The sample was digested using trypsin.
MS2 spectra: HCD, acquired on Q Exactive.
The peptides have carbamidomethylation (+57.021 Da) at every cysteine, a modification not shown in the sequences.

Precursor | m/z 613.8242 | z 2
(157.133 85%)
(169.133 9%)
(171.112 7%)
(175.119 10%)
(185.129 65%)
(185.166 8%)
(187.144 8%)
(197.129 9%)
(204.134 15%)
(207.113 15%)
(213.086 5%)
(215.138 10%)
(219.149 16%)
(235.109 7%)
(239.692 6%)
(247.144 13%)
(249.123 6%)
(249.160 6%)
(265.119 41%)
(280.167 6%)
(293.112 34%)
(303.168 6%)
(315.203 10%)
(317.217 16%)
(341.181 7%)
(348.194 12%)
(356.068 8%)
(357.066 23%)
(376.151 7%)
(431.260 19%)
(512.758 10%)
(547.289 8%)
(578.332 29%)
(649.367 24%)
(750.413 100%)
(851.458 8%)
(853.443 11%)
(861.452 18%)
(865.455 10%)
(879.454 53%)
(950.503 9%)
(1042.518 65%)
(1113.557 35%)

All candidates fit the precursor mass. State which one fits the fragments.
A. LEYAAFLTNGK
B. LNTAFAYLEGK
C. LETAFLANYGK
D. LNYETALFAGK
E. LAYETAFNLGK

E, sequence LAYETAFNLGK. Matched b and y ions per candidate: 3 for A, 3 for B, 2 for C, 2 for D and 11 for E.

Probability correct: 0.99
Assignments: y(7) 750.413, a(2) 157.133, y(9) 1042.518, b(2) 185.129, y(8) 879.454, int. YE-CO 265.119, y(10) 1113.557, int. YE 293.112, y(5) 578.332, y(6) 649.367, y(4) 431.260, y(8)-H2O 861.452, y(3) 317.217, int. AY-CO 207.113, y(2) 204.134, b(3) 348.194, y(9)-H2O++ 512.758, int. LG 171.112, int. AY 235.109